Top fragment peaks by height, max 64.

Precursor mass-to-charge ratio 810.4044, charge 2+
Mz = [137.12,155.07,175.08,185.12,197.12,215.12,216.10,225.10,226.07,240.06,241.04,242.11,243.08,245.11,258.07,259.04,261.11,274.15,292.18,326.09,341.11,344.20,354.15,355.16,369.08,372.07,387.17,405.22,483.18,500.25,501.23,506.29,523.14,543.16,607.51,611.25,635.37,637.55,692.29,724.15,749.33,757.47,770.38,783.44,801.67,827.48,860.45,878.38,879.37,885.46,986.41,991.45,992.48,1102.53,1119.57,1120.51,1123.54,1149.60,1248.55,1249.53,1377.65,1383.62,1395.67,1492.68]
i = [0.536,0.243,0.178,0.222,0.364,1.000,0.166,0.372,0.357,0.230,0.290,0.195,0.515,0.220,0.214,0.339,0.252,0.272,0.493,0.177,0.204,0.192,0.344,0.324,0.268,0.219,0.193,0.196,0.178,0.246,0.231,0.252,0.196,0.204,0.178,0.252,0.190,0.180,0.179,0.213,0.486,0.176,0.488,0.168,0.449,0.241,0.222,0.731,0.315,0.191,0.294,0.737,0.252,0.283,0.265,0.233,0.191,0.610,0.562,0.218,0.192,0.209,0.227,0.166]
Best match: ELEEQLENETLHK(+8.01)
Confidence: very high
Modified residues: a heavy SILAC label on K13 | Monoisotopic mass: 1618.7930 Da | Precursor error: +0.8 ppm | Explained intensity: 55% | Species: Homo sapiens | Order not shown by the fragments: E1-L2
Peak assignments: 137.12 (y1-H2O); 155.07 (y1); 215.12 (a2); 225.10 (b2-H2O); 243.08 (b2); 274.15 (y2-H2O); 292.18 (y2); 344.20 (a3); 354.15 (b3-H2O); 372.07 (b3); 387.17 (y3-H2O); 405.22 (y3); 483.18 (b4-H2O); 506.29 (y4); 611.25 (b5-H2O); 635.37 (y5); 749.33 (y6); 801.67 (p-H2O^2); 860.45 (y7-H2O); 878.38 (y7); 879.37 (y7+i); 991.45 (y8); 992.48 (y8+i); 1102.53 (y9-NH3); 1119.57 (y9); 1120.51 (y9+i); 1248.55 (y10); 1249.53 (y10+i); 1377.65 (y11)

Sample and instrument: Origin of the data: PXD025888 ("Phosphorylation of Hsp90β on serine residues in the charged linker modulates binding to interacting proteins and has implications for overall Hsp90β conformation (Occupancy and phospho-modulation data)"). Sample organism: Homo sapiens. The spectra were recorded on Orbitrap Fusion. The fragment scans are low resolution (about ±0.5 m/z).